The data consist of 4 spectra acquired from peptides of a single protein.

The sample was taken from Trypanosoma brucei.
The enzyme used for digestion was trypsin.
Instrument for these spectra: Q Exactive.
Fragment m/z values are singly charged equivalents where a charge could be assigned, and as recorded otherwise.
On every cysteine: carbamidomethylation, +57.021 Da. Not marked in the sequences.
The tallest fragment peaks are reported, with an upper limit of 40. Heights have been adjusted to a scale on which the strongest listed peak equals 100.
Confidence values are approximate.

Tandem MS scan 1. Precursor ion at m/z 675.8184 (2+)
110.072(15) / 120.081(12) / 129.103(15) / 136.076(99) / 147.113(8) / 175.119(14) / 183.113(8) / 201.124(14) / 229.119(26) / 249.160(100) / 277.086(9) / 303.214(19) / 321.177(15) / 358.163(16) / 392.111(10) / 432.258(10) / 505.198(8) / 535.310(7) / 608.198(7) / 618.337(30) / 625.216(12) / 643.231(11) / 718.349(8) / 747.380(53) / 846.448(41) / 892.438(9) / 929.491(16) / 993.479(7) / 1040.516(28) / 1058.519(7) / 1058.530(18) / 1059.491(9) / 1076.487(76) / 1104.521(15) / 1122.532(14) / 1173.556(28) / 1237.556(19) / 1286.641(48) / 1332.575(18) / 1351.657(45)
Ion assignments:
147.113	y1+ +K
303.214	y2+ +R
432.258	y3+ +E
618.337	y4+ +W
747.380	y5+ +E
846.448	y6+ +V
993.479	y7+ +M(+15.99)
1122.532	y8+ +E
1237.556	y9+ +D
229.119	b2+ +LD
358.163	b3+ +E
505.198	b4+ +M(+15.99)
129.103	y1-H2O+
929.491	y7-CH4SO+
1058.530	y8-CH4SO+
1104.521	y8-H2O+
1173.556	y9-CH4SO+
201.124	a2+
392.111	int(DEM(+15.99))
Best match: LDEM(+15.99)VEWERK
How sure: 0.99
Alternative assignments: none close

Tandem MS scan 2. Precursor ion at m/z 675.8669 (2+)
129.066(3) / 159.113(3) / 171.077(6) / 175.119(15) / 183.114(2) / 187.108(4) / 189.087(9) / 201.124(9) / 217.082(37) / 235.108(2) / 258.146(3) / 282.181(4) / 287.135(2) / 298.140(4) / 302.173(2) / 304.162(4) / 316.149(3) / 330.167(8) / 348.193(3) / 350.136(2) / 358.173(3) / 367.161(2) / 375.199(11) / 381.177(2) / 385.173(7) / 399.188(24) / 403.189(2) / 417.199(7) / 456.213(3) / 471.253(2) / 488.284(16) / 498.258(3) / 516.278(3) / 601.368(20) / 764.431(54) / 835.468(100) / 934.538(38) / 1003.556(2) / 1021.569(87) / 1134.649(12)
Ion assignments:
175.119	y1+ +R
304.162	y2+ +E
375.199	y3+ +A
488.284	y4+ +L
601.368	y5+ +L
764.431	y6+ +Y
835.468	y7+ +A
934.538	y8+ +V
1021.569	y9+ +S
1134.649	y10+ +I
217.082	b2+ +TD
330.167	b3+ +I
417.199	b4+ +S
287.135	y2-NH3+
358.173	y3-NH3+
471.253	y4-NH3+
1003.556	y9-H2O+
399.188	b4-H2O+
498.258	b5-H2O+
189.087	a2+
302.173	a3+
159.113	int(SV-CO)
183.114	int(IS-H2O)
187.108	int(SV)
201.124	int(IS)
235.108	int(AY)
258.146	int(SVA)
298.140	int(DIS-H2O)
316.149	int(DIS)
348.193	int(AYL)
Best match: TDISVAYLLAER
How sure: 0.99
Alternative assignments: none close

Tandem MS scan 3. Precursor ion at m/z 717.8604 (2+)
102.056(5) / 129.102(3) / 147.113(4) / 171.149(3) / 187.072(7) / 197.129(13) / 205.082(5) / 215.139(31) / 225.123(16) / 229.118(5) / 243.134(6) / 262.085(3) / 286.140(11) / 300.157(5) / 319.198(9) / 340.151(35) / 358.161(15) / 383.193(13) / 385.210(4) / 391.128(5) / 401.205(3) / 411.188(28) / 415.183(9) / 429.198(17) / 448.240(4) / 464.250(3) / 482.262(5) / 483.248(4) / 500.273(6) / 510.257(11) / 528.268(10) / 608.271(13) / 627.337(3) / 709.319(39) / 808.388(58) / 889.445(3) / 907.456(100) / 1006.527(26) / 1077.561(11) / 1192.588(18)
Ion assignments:
147.113	y1+ +K
319.198	y3+ +TA
448.240	y4+ +E
608.271	y5+ +C
709.319	y6+ +T
808.388	y7+ +V
907.456	y8+ +V
1006.527	y9+ +V
1077.561	y10+ +A
1192.588	y11+ +D
243.134	b2+ +EL
358.161	b3+ +D
429.198	b4+ +A
528.268	b5+ +V
627.337	b6+ +V
129.102	y1-H2O+
889.445	y8-H2O+
225.123	b2-H2O+
340.151	b3-H2O+
411.188	b4-H2O+
510.257	b5-H2O+
102.056	a1+
215.139	a2+
401.205	a4+
500.273	a5+
187.072	int(DA)
229.118	int(LD)
262.085	int(TC)
286.140	int(DAV)
300.157	int(LDA)
385.210	int(DAVV)
391.128	int(TCE)
Best match: ELDAVVVTCETAK
How sure: 0.99
Alternative assignments: none close

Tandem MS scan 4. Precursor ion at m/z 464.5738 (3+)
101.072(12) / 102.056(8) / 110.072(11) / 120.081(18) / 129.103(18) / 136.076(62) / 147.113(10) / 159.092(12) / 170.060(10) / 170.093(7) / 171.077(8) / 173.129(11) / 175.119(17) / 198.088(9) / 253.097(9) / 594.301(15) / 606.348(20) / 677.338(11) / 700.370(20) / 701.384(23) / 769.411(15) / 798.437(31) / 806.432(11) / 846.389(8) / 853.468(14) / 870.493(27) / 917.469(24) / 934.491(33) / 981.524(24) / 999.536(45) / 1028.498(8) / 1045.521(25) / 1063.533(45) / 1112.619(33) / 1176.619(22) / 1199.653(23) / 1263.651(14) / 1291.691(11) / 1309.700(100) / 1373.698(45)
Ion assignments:
175.119	y1+ +R
806.432	y6+
934.491	y7+ +Q
1063.533	y8+ +E
1176.619	y9+ +L
1263.651	y10+ +S
870.493	y7-CH4SO+
917.469	y7-NH3+
999.536	y8-CH4SO+
1045.521	y8-H2O+
1112.619	y9-CH4SO+
1199.653	y10-CH4SO+
198.088	b2-H2O+
101.072	a1+
102.056	Imm-E
Best match: QSLEQQSLM(+15.99)RR
How sure: 0.99
Alternative assignments: none close

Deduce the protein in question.
Sodium stibogluconate resistance protein (Tb07.27E10.660, Q57ZF5).

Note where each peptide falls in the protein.
LDEMVEWERK (51-60), TDISVAYLLAER (130-141), ELDAVVVTCETAK (248-260), QSLEQQSLMRR (468-478).

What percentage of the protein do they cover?
Coverage = 46/498 residues = 9%.